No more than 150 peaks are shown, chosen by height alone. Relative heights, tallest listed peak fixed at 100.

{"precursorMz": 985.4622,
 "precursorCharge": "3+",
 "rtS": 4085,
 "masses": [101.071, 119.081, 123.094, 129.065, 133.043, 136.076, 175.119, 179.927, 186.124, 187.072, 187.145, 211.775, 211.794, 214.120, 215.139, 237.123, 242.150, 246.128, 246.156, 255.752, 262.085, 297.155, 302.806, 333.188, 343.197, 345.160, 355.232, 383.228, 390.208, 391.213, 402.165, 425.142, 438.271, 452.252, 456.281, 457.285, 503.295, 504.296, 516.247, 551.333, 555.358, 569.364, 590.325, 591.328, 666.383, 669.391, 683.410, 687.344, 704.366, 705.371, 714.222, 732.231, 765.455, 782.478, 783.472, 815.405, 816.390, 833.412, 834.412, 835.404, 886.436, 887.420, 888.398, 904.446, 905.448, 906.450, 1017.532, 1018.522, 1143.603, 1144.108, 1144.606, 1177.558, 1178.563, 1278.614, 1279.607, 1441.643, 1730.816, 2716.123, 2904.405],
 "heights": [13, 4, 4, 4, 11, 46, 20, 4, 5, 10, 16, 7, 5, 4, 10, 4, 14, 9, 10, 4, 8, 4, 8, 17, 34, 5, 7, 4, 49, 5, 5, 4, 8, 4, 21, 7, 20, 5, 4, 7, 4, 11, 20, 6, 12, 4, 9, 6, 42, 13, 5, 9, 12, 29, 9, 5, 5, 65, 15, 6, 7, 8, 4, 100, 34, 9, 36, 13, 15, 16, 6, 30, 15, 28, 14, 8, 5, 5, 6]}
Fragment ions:
mz,ion
101.07,imm Q
133.04,imm C(cam)
136.08,imm Y
175.12,y1
186.12,NV-CO internal
187.07,GE internal
187.15,a2
214.12,NV internal
215.14,b2
242.15,LQ internal
246.16,y2
262.09,TC(+57.02) internal
333.19,y3
343.20,b3
345.16,C(+57.02)LA internal
355.23,LQL internal
390.21,y4
391.21,y4 M+1
402.17,AENS internal
438.27,b4-H2O
456.28,b4
457.29,b4 M+1
503.30,y5
504.30,y5 M+1
569.36,b5
590.33,y6
591.33,y6 M+1
666.38,b6-NH3
683.41,b6
687.34,y7-NH3
704.37,y7
705.37,y7 M+1
765.46,b7-NH3
782.48,b7
815.41,y8-H2O
816.39,y8-NH3
833.41,y8
834.41,y8 M+1
886.44,y9-H2O
887.42,y9-NH3
904.45,y9
905.45,y9 M+1
906.45,y9 M+2
1017.53,y10
1177.56,y11
1178.56,y11 M+1
1278.61,y12
1279.61,y12 M+1
Top candidate: TLQLLNVGEEDDGEYTC(+57.02)LAENSLGSAR
Posterior probability: 99%
PTMs: carbamidomethylation on C17
Monoisotopic mass: 2953.3611 Da
Error: +1.2 ppm
Matched intensity: 82%
Bond coverage: 18 of 26
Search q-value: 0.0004
Neutral mass: 2953.365 Da
Residues the ladder does not order: T1-L2, G8-Y15

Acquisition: The study's record names Mus musculus and Rattus norvegicus. Protease for the digest: trypsin.